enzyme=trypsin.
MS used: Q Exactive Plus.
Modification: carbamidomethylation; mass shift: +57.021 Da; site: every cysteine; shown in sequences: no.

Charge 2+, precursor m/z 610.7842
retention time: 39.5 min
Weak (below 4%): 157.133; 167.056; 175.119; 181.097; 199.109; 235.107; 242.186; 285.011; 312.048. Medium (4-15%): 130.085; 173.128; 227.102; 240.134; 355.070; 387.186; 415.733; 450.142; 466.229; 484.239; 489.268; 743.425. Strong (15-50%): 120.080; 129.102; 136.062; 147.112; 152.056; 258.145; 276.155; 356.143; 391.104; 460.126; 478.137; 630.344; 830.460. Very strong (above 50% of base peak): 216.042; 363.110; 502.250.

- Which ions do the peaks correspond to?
  F immonium (120.080); y1-H2O (129.102); y1-NH3 (130.085); y1 (147.112); internal PE-CO (199.109); a1 (216.042); internal PE (227.102); internal FS (235.107); internal LK (242.186); y2-H2O (258.145); y2 (276.155); internal PEE (356.143); a2 (363.110); y3-H2O (387.186); b2 (391.104); y7++ (415.733); a3 (450.142); b3-H2O (460.126); b3 (478.137); y4-H2O (484.239); y8++ (489.268); y4 (502.250); y5 (630.344); y6 (743.425); y7 (830.460)

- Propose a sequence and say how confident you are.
  Y[Phospho]FSLKPEEK
Estimated confidence: almost certain

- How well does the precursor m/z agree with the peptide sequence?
  Against the calculated m/z of 610.7836, the error is +1.0 ppm.

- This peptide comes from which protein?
  CD2-associated protein (CD2AP, Q9Y5K6), residues 361 to 369.

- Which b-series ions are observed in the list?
  b2 and b3.